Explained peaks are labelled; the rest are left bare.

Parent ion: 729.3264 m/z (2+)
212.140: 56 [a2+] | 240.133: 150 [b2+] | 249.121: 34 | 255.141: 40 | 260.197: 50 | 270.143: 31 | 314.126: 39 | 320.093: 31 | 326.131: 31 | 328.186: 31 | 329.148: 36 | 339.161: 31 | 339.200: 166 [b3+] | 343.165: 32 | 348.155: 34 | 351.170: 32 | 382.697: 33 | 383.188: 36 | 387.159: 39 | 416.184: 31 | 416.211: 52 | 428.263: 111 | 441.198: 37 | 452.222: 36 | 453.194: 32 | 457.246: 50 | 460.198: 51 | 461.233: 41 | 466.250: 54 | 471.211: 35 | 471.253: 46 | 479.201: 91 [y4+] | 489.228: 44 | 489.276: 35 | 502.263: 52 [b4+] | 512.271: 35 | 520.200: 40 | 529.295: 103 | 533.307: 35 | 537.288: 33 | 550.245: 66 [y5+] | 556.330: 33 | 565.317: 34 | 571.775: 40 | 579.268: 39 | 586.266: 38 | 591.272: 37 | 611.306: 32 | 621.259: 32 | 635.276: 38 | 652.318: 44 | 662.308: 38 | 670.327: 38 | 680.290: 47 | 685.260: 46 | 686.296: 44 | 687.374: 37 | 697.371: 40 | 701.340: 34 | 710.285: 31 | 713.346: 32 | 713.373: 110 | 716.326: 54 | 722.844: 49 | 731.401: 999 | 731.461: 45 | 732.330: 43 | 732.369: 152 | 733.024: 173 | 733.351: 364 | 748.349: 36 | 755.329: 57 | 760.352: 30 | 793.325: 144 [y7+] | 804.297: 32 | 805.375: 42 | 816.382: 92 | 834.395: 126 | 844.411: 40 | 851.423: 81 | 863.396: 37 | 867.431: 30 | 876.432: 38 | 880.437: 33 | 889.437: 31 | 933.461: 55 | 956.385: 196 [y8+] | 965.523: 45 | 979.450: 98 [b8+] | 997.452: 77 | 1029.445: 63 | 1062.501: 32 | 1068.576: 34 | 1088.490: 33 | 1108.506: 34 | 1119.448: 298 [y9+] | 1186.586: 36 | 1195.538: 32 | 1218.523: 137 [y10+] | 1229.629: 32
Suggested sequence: (+26)-VNVYYNEASC(cam)GR (confidence 0.85) or something unlisted (confidence 0.15)
Calculated mass: 1456.6405 Da
Error: -1.6 ppm
Cleavages seen: 6 of 11
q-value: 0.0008
Order not shown by the fragments: V1-N2, N6-E7, S9-R12

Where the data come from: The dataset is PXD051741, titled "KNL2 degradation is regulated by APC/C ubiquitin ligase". Organism of origin: Arabidopsis thaliana. Recorded for this sample: extract: IgG bead affinity purification, in-gel tryptic digest. Protein cleavage by trypsin. The experiment used maXis as its mass spectrometer.